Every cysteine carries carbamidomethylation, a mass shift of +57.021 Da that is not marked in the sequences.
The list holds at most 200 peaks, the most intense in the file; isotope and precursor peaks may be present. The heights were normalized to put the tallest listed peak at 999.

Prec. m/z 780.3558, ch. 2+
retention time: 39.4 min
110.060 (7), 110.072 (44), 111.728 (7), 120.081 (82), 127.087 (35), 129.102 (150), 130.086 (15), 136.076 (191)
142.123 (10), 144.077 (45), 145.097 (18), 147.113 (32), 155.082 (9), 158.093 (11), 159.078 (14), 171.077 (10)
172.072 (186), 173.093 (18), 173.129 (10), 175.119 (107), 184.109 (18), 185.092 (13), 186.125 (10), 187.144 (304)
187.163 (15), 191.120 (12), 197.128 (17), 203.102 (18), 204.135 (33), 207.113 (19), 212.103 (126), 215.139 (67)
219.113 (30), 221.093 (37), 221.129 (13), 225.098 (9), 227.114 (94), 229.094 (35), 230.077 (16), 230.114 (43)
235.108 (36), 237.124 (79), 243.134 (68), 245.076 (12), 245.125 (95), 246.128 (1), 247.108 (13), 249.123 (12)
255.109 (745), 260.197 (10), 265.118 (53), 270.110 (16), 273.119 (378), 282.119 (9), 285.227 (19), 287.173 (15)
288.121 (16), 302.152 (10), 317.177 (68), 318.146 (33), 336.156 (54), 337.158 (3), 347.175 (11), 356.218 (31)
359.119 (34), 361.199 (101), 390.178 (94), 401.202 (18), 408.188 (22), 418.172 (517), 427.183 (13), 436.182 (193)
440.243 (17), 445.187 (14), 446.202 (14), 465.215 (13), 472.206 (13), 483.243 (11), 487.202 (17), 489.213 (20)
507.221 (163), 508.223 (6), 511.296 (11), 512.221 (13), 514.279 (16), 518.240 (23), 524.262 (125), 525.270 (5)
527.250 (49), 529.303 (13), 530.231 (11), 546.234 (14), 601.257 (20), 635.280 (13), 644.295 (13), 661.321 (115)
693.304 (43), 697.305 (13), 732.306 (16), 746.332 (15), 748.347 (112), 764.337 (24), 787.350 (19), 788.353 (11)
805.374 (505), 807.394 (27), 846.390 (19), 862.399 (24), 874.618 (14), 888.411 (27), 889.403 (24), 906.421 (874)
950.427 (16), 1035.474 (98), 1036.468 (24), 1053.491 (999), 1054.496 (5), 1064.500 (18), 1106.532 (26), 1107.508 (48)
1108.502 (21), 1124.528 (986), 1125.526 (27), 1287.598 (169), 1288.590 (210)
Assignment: (carb)-GATYAFTGSHYWR
Chance of being right: 90%
Mods: carbamylation on the N-terminus
Molecular formula: C72H94N20O20
Explained intensity: 77%
Backbone bonds with an ion: 11 of 12
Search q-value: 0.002
Organism: Mus musculus
Order not shown by the fragments: G1-A2
Peak identities:
  175.119 y1
  361.199 y2
  524.262 y3
  661.321 y4
  748.347 y5
  805.374 y6
  906.421 y7
  1053.491 y8
  527.250 y8++
  1124.528 y9
  1287.598 y10
  644.295 y10++
  172.072 b2
  273.119 b3
  436.182 b4
  507.221 b5
  693.304 b12++
  158.093 y1-NH3
  888.411 y7-H2O
  889.403 y7-NH3
  1035.474 y8-H2O
  518.240 y8-H2O++
  1106.532 y9-H2O
  1107.508 y9-NH3
  255.109 b3-H2O
  418.172 b4-H2O
  489.213 b5-H2O
  144.077 a2
  245.125 a3
  408.188 a4
  145.097 internal AT-CO
  155.082 internal AT-H2O
  159.078 internal TG
  173.093 internal AT
  191.120 internal AF-CO
  207.113 internal YA-CO
  219.113 internal AF
  221.129 internal FT-CO
  225.098 internal SH
  235.108 internal YA
  237.124 internal TY-CO
  247.108 internal TY-H2O
  249.123 internal FT
  265.118 internal TY
  282.119 internal GSH
  318.146 internal ATY-H2O
  336.156 internal ATY
  110.072 immonium H
  120.081 immonium F
  136.076 immonium Y
  246.128 a3 13C
  337.158 internal ATY 13C
  508.223 b5 13C
  525.270 y3 13C
  1054.496 y8 13C
  1108.502 y9-NH3 13C
  1125.526 y9 13C

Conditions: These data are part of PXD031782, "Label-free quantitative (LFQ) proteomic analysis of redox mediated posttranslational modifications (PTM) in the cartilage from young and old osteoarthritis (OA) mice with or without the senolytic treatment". Sample organism: Mus musculus. The study asks whether intra-articular senolytic treatment (UBX0101, a p53/MDM2 interaction inhibitor) changes oxidative post-translational modifications (advanced glycation and lipoxidation end products) and protein abundance in knee joint cartilage of young and aged mice with surgically induced osteoarthritis. Young (10 week) and aged (19 month) male mice received anterior cruciate ligament transection and then vehicle or UBX0101 injections, and cartilage proteins were analysed by label-free proteomics. Cleavage enzyme: trypsin. Spectrometer: Q Exactive HF.